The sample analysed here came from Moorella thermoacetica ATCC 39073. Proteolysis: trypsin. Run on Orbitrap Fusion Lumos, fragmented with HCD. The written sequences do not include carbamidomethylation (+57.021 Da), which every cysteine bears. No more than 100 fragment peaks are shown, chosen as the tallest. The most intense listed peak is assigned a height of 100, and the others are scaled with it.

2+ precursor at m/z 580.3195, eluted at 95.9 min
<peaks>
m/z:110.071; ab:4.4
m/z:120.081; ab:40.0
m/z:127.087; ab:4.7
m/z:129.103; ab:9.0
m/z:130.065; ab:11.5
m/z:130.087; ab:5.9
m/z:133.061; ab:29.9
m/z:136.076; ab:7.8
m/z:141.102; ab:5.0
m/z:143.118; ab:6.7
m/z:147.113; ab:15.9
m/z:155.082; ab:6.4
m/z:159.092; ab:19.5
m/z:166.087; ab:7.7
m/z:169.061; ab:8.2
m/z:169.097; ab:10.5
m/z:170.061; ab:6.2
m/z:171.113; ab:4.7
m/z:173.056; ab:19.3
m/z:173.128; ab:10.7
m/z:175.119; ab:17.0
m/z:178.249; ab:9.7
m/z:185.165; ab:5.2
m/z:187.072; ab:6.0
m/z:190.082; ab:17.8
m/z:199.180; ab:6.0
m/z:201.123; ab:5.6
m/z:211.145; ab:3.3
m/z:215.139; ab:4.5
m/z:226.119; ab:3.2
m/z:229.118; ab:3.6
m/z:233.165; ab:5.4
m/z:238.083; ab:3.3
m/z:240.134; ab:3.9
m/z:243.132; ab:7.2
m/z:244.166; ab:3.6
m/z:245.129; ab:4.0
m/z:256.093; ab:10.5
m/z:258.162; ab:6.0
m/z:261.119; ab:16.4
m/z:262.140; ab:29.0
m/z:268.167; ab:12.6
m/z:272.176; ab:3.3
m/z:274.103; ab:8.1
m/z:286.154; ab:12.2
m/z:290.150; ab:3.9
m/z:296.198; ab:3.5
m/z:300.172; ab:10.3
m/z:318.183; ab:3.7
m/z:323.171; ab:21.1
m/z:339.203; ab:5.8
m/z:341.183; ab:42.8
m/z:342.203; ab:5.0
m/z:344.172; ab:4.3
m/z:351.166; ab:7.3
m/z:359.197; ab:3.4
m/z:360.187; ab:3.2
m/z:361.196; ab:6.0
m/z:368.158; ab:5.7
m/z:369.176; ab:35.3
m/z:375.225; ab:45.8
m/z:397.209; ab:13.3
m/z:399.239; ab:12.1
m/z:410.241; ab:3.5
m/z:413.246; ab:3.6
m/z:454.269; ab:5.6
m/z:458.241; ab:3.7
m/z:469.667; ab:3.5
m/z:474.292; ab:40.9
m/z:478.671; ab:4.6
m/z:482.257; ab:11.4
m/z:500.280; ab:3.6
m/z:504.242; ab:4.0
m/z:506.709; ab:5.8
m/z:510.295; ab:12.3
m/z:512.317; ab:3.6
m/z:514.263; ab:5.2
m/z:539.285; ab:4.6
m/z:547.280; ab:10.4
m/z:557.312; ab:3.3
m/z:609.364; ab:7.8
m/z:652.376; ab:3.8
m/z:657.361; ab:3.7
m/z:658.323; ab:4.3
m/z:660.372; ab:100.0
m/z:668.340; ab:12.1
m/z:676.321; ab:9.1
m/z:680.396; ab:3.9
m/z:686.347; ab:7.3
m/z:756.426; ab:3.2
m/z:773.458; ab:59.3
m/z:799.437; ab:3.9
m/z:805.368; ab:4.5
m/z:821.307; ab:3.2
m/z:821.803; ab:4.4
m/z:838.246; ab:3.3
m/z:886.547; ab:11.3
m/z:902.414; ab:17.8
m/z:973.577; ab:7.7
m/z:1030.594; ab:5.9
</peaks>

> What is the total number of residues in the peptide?
The peptide has 10 residues.

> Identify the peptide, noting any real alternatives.
1. EGSLLWVLDK: secure, 99%

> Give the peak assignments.
660.372 y5+; 773.458 y6+; 375.225 y3+; 474.292 y4+; 369.176 b4-H2O+; 262.140 y2+; 159.092 immonium W; 147.113 y1+; 286.154 internal WV; 668.340 b6-H2O+; 399.239 internal LWV; 482.257 b5-H2O+; 886.547 y7+; 173.128 internal SL-CO; 256.093 b3-H2O+; 300.172 internal LW; 129.103 y1-H2O+; 169.061 b2-H2O+; 274.103 b3+; 973.577 y8+; 686.347 b6+; 258.162 internal WV-CO; 187.072 b2+; 130.087 y1-NH3+; 1030.594 y9+; 201.123 internal SL; 514.263 internal WVLD; 229.118 internal LD; 272.176 internal LW-CO; 756.426 y6-NH3+

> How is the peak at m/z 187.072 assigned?
m/z 187.072 corresponds to b2+, i.e. the first 2 residues (EG), charge 1+.

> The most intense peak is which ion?
The ion at m/z 660.372 is y5+, corresponding to the last 5 residues (WVLDK), charge 1+.

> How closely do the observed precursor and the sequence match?
Theory gives m/z 580.3215; the error is then -3.5 ppm.